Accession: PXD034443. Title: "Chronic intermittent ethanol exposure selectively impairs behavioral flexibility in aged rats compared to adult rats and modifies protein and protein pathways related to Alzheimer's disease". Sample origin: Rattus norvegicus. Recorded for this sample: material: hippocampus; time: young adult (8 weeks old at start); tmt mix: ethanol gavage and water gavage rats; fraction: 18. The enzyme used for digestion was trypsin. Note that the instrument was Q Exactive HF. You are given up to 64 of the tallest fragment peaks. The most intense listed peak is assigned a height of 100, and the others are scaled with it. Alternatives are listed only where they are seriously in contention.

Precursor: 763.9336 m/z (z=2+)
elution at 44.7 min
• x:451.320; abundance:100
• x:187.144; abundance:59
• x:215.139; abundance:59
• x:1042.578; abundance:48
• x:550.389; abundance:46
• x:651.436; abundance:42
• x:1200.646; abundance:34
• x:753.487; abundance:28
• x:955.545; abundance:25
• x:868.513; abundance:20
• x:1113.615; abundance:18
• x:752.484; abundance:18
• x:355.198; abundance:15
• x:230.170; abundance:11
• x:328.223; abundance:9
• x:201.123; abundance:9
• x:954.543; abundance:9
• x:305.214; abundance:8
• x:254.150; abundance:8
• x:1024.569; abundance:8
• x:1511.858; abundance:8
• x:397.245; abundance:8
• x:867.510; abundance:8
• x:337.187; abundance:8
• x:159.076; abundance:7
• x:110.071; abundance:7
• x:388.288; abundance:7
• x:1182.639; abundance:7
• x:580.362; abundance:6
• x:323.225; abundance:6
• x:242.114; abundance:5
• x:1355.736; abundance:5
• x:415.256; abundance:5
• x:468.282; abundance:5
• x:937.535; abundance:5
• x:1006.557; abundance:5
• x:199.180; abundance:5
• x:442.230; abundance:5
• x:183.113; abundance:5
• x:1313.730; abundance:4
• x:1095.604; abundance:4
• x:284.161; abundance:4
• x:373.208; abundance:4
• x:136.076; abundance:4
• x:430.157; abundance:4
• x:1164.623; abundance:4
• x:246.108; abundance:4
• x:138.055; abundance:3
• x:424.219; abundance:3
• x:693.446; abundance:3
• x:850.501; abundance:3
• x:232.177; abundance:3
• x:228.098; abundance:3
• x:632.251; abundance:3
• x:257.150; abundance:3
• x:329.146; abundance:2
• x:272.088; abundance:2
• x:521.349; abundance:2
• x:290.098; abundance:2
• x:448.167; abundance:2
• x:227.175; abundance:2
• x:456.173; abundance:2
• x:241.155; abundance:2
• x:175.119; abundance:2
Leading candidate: TLISASSDTTVK(+304.21) (prob. 0.99)
Elemental formula: C59[13C]7H116N14[15N]2O24 | Precursor mass error: +0.2 ppm | Bond coverage: 9 of 11 | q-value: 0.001
Interpreted peaks: 159.08 = internal-SA | 183.11 = internal-IS-H2O | 187.14 = a(2)+ | 199.18 = internal-LI-CO | 201.12 = internal-IS | 215.14 = b(2)+ | 227.18 = internal-LI | 228.10 = internal-SAS-H2O | 246.11 = internal-SAS | 272.09 = internal-SSD-H2O | 290.10 = internal-SSD | 305.21 = tag ion | 328.22 = b(3)+ | 397.25 = b(4)-H2O+ | 415.26 = b(4)+ | 451.32 = y(1)+ | 468.28 = b(5)-H2O+ | 550.39 = y(2)+ | 651.44 = y(3)+ | 752.48 = y(4)+ | 867.51 = y(5)+ | 954.54 = y(6)+